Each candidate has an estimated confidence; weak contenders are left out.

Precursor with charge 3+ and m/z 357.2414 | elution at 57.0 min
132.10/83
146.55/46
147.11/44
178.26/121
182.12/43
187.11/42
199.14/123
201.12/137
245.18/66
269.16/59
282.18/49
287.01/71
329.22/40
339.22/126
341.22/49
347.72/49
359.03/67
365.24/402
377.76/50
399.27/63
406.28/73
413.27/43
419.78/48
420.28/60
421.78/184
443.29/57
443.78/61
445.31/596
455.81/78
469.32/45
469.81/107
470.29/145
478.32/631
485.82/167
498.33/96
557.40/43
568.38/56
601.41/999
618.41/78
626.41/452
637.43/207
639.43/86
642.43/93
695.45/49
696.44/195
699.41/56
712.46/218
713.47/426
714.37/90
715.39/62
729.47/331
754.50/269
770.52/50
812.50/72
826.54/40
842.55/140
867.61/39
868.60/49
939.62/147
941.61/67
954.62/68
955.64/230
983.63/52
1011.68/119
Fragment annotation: [(132.10, "y1"), (245.18, "y2"), (642.43, "y5"), (770.52, "y6"), (485.82, "y8²⁺"), (626.41, "z5"), (754.50, "z6"), (377.76, "z6²⁺"), (954.62, "z8"), (187.11, "b2"), (413.27, "b7²⁺"), (469.81, "b8²⁺"), (445.31, "c4"), (601.41, "c5"), (729.47, "c6"), (365.24, "c6²⁺"), (842.55, "c7"), (421.78, "c7²⁺"), (955.64, "c8"), (478.32, "c8²⁺"), (868.60, "z7+H"), (282.18, "b3-H2O"), (347.72, "b6-H2O²⁺"), (201.12, "SI internal"), (329.22, "SIK internal")]
Assignment: VSIKRQIIL, firm, 99%
Modifications: none | Chemical formula: C49H92N14O12 | Calculated monoisotopic mass: 1068.7019 Da | Matched intensity: 60% | Cleavages seen: 8 of 8 | From protein: Protein regulator of cytokinesis 1 (PRC1, O43663) | Protein positions: 175-183 | Residues the ladder does not order: none

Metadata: This sample is of Homo sapiens origin. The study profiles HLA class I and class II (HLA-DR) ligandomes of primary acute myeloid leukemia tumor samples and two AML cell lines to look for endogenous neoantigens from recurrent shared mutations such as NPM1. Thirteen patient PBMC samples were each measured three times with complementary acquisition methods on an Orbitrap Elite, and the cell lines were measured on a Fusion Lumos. The experiment did not involve protease digestion of the sample. Fragmentation = EThcD.